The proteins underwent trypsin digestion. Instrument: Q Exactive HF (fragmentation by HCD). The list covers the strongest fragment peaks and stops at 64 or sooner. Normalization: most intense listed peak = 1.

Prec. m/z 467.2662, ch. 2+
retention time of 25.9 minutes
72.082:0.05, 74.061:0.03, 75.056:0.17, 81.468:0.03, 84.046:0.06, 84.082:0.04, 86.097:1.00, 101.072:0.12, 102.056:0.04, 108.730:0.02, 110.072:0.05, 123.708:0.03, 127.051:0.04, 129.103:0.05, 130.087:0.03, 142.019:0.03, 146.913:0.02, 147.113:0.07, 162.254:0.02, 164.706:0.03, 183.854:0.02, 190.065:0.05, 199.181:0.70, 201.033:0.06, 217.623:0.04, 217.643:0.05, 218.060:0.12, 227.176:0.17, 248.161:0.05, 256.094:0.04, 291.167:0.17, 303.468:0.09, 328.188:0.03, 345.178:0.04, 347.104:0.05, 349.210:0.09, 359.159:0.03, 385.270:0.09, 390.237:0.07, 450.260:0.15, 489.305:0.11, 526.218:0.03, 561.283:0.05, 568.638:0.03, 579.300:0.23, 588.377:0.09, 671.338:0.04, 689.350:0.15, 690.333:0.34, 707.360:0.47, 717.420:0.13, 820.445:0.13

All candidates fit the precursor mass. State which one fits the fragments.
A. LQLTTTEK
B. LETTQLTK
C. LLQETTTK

C

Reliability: very high, 99%
Interpreted peaks:
imm T 74.061
imm E-H2O 84.046
imm K-NH3 84.082
imm L/I 86.097
imm Q 101.072
imm E 102.056
y1-H2O 129.103
y1-NH3 130.087
y1 147.113
a2 199.181
b2 227.176
y2 248.161
y6-H2O²⁺ 345.178
y3 349.210
internal QET 359.159
y4 450.260
y5 579.300
y6-H2O 689.350
y6-NH3 690.333
y6 707.360
y7 820.445